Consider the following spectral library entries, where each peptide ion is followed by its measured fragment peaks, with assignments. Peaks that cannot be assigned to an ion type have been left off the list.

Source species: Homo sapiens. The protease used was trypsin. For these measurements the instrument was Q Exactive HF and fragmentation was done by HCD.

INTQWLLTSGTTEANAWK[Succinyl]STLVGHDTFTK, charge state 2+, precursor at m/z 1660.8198
[228.134,14](b2) [230.113,11](internal TQ) [300.170,11](internal WL)
[315.145,8](internal QW) [329.181,8](b3) [344.156,11](internal NTQ)
[416.192,10](internal TQW) [428.229,10](internal QWL) [439.229,8](b4-H2O)
[457.240,11](b4) [496.276,22](y4) [529.276,9](internal TQWL)
[530.235,18](internal NTQW) [611.303,21](y5) [615.325,8](a5)
[626.292,22](b5-NH3) [643.319,37](b5) [738.393,14](b6-H2O)
[739.378,29](b6-NH3) [748.363,21](y6) [756.404,30](b6)
[787.373,8](y7-H2O) [805.383,100](y7) [852.465,13](b7-NH3)
[869.491,12](b7) [904.452,38](y8) [953.514,10](b8-NH3)
[1017.538,21](y9) [1118.585,21](y10) [1187.607,9](y11-H2O)
[1205.616,60](y11) [1433.728,18](y12) [1619.807,17](y13)
[1690.842,13](y14) [1804.886,13](y15) [1875.925,14](y16)
[2004.972,7](y17) [2106.022,10](y18) [2207.061,8](y19)
[2264.082,18](y20) [2351.120,22](y21) [2452.167,26](y22)
[2565.247,16](y23)
Confidence: 0.90